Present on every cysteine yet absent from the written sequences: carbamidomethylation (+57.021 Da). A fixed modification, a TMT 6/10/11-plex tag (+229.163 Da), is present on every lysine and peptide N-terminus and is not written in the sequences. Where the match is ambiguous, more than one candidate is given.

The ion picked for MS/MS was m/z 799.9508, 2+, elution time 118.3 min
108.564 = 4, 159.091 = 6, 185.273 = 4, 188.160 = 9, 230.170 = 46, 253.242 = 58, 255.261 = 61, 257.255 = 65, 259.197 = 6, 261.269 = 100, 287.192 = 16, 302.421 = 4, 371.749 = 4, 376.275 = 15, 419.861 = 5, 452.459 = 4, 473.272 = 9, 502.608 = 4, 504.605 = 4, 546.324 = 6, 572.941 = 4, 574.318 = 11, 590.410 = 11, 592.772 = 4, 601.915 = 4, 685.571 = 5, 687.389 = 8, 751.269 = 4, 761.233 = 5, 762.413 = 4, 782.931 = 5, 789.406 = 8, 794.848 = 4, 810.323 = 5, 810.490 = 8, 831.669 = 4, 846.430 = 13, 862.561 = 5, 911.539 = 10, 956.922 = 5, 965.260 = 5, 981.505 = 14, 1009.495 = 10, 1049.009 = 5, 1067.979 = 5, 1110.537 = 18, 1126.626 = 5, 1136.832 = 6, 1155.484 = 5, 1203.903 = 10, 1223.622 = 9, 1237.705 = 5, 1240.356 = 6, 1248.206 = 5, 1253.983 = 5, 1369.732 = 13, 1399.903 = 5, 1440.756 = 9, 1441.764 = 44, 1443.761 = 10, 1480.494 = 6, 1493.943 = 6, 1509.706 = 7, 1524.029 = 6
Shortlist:
#1 GWTNTGYTIK (secure, 99%)
Modified residues: only the fixed ones
Chemical formula: C68[13C]8H117N15[15N]2O20
Monoisotopic mass: 1597.8870 Da
Mass error: +0.0 ppm
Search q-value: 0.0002
Protein match: Uncharacterized protein (MGAL_10B091645, A0A8B6GPV5)
Organism: Mytilus galloprovincialis
Precursor neutral mass: 1597.887 Da
Labelled peaks:
mz,ion
159.091,W immonium
230.170,whole tag
259.197,a1
287.192,b1
376.275,y1
473.272,b2
546.324,a3
574.318,b3
590.410,y3
789.406,b5
810.490,y5
846.430,b6
911.539,y6
1009.495,b7
1110.537,b8
1126.626,y8
1223.622,b9

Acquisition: The sample comes from Mytilus galloprovincialis. Sample details: run type: fraction series; material: gills; mixed conditions: control, solvent control (acetone) and TDCPP 10 µg/L at 7 and 28 days; extract: high pH reversed-phase peptide fraction; fraction: fraction 7. Peptides were generated by digestion with trypsin. What were the spectra measured on? LTQ Orbitrap Elite.